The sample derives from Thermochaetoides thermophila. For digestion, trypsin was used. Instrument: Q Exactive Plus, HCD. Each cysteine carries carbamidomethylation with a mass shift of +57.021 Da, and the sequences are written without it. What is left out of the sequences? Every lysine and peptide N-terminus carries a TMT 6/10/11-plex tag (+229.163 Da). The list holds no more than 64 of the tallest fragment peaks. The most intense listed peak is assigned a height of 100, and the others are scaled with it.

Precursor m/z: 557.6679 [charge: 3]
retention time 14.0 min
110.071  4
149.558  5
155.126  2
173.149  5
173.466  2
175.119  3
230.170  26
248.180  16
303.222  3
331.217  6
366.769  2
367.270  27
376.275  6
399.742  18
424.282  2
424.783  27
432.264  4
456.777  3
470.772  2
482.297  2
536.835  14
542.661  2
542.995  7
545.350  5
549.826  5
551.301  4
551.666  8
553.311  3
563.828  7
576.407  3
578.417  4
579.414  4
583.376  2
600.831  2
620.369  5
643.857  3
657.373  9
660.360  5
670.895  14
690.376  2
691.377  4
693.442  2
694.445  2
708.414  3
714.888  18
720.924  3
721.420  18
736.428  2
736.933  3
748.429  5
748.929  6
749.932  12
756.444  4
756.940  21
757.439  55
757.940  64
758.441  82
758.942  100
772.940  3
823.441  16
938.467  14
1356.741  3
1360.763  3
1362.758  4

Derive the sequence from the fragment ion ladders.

A precursor at m/z 557.6679 with charge 3+ means a neutral mass of 1669.982 Da.

In the b series, reading runs from the N-terminus and begins at a proton (1.007):
b1 331.217: +330.210 = T with the terminal +229.16
b2 432.264: +101.047 = T
b3 545.350: +113.086 = L/I
b4 708.414: +163.064 = Y
b5 823.441: +115.027 = D
b6 938.467: +115.026 = D
Between the last b ion and the whole peptide (MH+ - H2O): 714.51 = possibly K(+229.16) + K(+229.16)

The steps fix TTLYDD{714.51}, where a mass stands for residues that they leave open. Read L as L or I.

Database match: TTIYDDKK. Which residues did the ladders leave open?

Gap 714.51 -> K[TMT6plex]K[TMT6plex] (714.516)
Total: 1669.986 Da calculated, 1669.982 Da from the precursor.

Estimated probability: 99%
Marked peaks: 376.275 is y1 | 367.270 is y2²⁺ | 424.783 is y3²⁺ | 482.297 is y4²⁺ | 563.828 is y5²⁺ | 620.369 is y6²⁺ | 670.895 is y7²⁺ | 331.217 is b1 | 432.264 is b2 | 545.350 is b3 | 708.414 is b4 | 823.441 is b5 | 938.467 is b6 | 303.222 is a1 | 551.666 is precursor-H2O³⁺ | 230.170 is whole tag